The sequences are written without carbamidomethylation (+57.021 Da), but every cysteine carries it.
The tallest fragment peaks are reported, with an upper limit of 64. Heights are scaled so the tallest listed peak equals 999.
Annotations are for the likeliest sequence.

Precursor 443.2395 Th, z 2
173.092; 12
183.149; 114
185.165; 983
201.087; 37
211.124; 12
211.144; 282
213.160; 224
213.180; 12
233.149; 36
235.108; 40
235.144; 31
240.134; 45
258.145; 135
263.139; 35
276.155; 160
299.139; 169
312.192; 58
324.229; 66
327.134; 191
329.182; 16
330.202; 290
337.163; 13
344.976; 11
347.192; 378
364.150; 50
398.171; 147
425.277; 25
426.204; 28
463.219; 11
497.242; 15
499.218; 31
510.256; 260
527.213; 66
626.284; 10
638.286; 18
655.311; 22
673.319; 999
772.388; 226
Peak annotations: [(276.155, "y2"), (347.192, "y3"), (510.256, "y4"), (673.319, "y5"), (337.163, "y5++"), (772.388, "y6"), (213.160, "b2"), (258.145, "y2-H2O"), (329.182, "y3-H2O"), (655.311, "y5-H2O"), (185.165, "a2"), (173.092, "internal AE-CO"), (201.087, "internal AE"), (235.108, "internal YA"), (235.144, "internal VY-CO"), (263.139, "internal VY"), (299.139, "internal YY-CO"), (327.134, "internal YY"), (364.150, "internal YAE"), (398.171, "internal YYA"), (426.204, "internal VYY"), (497.242, "internal VYYA"), (527.213, "internal YYAE")]
Sequence: LVYYAEK
Confidence: near certain, 99%
Alternative assignments: none in contention
Modifications: none
Formula: C43H64N8O12
Error: +0.1 ppm
Matched intensity: 81%
Bond coverage: 5 of 6
Stretches of unproven order: E6-K7

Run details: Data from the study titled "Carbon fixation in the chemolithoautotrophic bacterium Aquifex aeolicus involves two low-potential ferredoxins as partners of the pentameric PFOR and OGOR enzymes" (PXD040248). Sampled organism(s): Aquifex aeolicus. The sample: strain: VF5; material: cells; medium: SME mineral medium with H2/CO2 and thiosulfate; time: late exponential phase; extract: soluble fraction. The peptides result from digestion with trypsin. Acquisition details: instrument Q Exactive, fragmentation HCD.